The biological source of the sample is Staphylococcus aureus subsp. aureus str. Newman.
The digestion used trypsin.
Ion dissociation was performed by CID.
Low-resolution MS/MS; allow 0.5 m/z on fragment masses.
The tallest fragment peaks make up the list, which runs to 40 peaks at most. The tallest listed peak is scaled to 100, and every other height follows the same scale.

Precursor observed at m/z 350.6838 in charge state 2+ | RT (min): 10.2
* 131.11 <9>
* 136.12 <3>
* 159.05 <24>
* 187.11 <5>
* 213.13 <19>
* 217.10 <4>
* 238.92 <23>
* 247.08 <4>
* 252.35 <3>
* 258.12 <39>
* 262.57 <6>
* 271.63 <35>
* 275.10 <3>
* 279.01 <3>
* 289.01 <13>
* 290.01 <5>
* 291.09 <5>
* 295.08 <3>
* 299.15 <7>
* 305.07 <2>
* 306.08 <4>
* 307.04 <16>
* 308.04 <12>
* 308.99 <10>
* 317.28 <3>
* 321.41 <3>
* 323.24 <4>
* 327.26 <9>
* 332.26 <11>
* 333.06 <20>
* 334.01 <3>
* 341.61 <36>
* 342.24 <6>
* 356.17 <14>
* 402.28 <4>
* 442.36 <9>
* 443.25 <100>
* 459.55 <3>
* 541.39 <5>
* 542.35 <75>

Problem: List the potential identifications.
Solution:
* SAVSGGGR(+10.01) | 0.99

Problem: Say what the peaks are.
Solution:
| m/z | ion |
|---|---|
| 443.25 | y5 |
| 542.35 | y6 |
| 258.12 | b3 |
| 341.61 | p-H2O++ |
| 271.63 | y6++ |
| 159.05 | b2 |
| 213.13 | y5-H2O++ |
| 356.17 | y4 |
| 131.11 | a2 |
| 299.15 | y3 |
| 402.28 | b5 |

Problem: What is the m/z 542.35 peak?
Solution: What appears at m/z 542.35 is y6, namely the last 6 residues (VSGGGR), charge 1+.

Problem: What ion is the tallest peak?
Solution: Ion: y5. m/z: 443.25. Corresponds to the last 5 residues (SGGGR), charge 1+.